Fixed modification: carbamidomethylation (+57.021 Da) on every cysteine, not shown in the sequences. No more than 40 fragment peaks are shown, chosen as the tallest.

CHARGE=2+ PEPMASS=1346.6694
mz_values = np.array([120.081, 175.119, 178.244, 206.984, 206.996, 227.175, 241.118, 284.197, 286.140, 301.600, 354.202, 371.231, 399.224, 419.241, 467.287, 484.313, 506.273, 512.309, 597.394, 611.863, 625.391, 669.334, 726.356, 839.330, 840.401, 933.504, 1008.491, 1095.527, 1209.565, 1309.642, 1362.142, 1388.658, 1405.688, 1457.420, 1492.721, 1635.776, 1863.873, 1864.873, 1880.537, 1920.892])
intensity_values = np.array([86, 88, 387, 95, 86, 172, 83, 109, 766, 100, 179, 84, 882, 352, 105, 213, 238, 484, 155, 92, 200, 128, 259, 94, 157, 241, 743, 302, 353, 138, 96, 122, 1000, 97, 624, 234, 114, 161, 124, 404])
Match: DGIILLFGNNE[Methyl]SPVNSPANGYSPFR
Confidence in the match: 0.90
Modified residues: methylation on E11 | Chemical formula: C121H182N32O38 | Calculated mass: 2691.3293 Da | Explained intensity: 81% | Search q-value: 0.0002 | Measured neutral mass: 2691.324 Da | Order taken from the database: D1-I3, P13-V14, P17-A18, P23-F24
Interpreted peaks:
imm(F)	120.081
y1	175.119
internal II	227.175
internal GII	284.197
b3	286.140
a4	371.231
b4	399.224
y3	419.241
a5	484.313
y4	506.273
b5	512.309
a6	597.394
b6	625.391
y5	669.334
y6	726.356
y7	840.401
y9	1008.491
y10	1095.527
y11	1209.565
y13-NH3	1388.658
y13	1405.688
y14	1492.721
y15	1635.776
y17	1863.873
y17 13C	1864.873
y18	1920.892

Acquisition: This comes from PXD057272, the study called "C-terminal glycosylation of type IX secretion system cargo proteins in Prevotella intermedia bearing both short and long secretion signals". The sample was prepared from Prevotella intermedia ATCC 25611 = DSM 20706. Experimental condition: strain: ATCC 25611; medium: brain-heart infusion and tryptic soy broth with hemin, vitamin K and cysteine; time: 24 h growth. Cleaved with trypsin. The spectra were recorded on Orbitrap Fusion Lumos.